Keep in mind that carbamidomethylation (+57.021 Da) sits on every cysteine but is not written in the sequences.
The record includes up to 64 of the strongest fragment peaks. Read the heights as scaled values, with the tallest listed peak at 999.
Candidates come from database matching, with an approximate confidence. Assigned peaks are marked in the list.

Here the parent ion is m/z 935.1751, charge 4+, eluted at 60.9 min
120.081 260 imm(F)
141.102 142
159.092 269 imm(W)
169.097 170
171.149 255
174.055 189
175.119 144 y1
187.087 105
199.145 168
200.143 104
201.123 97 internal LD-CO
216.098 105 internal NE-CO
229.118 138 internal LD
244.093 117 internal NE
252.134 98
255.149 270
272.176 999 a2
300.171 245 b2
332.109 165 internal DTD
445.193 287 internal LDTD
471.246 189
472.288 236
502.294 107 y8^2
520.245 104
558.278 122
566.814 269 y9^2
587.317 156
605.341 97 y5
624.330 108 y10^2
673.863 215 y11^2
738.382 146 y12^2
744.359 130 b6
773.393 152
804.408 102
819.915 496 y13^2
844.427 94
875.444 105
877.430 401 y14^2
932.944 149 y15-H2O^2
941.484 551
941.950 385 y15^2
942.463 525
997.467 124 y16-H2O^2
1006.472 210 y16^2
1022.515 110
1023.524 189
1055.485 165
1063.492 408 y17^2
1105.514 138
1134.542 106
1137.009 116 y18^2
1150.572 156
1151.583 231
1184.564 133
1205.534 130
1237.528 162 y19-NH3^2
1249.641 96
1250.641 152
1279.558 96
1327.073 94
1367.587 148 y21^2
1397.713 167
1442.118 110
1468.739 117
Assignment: WILDTDIFNEW(diox)M(ox)NEEDYEVDENRKPVSFR
P(correct): 85%
PTMs: dioxidation on W11 and oxidation on M12
Share of listed intensity explained: 52%
Cleavages seen: 16 of 28
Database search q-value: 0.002
From protein: SWI/SNF complex subunit SMARCC1 (SMARCC1, Q92922)
Residues: 269-297
Species: Homo sapiens
Order not shown by the fragments: W1-I2, L3-D6, I7-F8, N9-W11, N22-K24, P25-F28

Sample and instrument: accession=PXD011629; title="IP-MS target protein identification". The sample: material: SDS-PAGE gel band of immunoprecipitate; treatment: immunoprecipitation with monoclonal antibody; extract: antibody pull-down, in-gel digest. Proteins were digested with trypsin. Ion dissociation was performed by HCD.